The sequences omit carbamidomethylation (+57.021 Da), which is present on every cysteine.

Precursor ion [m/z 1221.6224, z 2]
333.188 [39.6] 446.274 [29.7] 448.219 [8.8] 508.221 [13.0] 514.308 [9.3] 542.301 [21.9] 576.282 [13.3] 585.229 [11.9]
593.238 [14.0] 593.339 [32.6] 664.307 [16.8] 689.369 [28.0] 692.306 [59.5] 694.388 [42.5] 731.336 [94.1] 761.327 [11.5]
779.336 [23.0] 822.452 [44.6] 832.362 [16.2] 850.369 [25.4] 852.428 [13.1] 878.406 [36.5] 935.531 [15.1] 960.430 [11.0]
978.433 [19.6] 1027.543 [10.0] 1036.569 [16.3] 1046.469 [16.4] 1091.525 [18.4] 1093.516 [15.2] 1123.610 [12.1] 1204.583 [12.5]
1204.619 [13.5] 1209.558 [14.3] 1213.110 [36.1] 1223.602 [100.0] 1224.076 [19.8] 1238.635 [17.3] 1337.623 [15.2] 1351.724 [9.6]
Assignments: none
Plausible peptides: no reliable match

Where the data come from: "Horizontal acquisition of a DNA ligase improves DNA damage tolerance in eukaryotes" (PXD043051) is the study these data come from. Taxon: Adineta vaga. Conditions of this sample: material: whole animal soluble protein extract. The protease used was trypsin. Acquired on timsTOF Pro.